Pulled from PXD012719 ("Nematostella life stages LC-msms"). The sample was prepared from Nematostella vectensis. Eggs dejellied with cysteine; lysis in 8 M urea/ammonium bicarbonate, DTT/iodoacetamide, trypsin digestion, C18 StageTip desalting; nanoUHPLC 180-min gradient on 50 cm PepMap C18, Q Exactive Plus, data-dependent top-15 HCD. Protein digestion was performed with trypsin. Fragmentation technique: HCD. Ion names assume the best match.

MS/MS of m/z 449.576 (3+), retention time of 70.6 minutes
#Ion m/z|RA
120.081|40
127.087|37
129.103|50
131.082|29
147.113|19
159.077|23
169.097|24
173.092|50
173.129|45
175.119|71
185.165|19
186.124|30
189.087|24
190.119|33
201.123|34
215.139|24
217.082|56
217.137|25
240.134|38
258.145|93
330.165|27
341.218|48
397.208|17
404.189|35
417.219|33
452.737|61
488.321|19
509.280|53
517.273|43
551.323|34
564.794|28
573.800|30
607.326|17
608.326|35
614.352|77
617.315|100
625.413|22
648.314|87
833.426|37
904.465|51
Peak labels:
| m/z | ion |
|---|---|
| 175.119 | y1 |
| 404.189 | y3 |
| 517.273 | y4 |
| 648.314 | y5 |
| 833.426 | y6 |
| 417.219 | y6²⁺ |
| 904.465 | y7 |
| 452.737 | y7²⁺ |
| 509.280 | y8²⁺ |
| 573.800 | y9²⁺ |
| 617.315 | y10²⁺ |
| 201.123 | b2 |
| 330.165 | b3 |
| 564.794 | y9-H2O²⁺ |
| 173.129 | a2 |
| 189.087 | internal-SE-CO |
| 217.082 | internal-SE |
Potential peptides:
  LSEIAK[Carbamidomethyl]MLNDR, probability 90%
Modifications: carbamidomethylation on K6 | Chemical formula: C56H99N17O19S | Monoisotopic mass: 1345.7024 Da | Intensity explained: 50% | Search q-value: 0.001 | Source protein: Vitellogenin (NEMVEDRAFT_v1g205229, A7S177) | Protein positions: 543-553 | Organism: Nematostella vectensis | Measured neutral mass: 1345.706 Da